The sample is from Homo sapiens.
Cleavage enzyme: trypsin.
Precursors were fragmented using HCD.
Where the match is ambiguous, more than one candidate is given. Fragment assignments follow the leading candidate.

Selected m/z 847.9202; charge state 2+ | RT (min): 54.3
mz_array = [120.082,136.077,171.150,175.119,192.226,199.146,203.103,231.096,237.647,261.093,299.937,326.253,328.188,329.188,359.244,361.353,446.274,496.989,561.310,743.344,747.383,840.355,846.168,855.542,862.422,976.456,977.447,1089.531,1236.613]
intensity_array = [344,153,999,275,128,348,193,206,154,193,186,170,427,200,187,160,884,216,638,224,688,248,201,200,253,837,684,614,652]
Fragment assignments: 175.119: y1, 359.244: y3, 446.274: y4, 561.310: y5, 747.383: y6, 862.422: y7, 976.456: y8, 1089.531: y9, 1236.613: y10, 199.146: b2, 328.188: b3, 171.150: a2, 261.093: int(EM), 120.082: immonium F
Likeliest peptide: VVEMFLNDWN[+0.9840]SIAR
Conf.: very strong
Formula: C76H115N19O23S; Monoisotopic mass: 1693.8134 Da; Precursor mass error: +7.3 ppm; Matched intensity: 69%; Protein: Mediator of RNA polymerase II transcription subunit 14 (MED14, O60244); Neutral mass: 1693.826 Da; Residues whose order the peaks leave open: I12-A13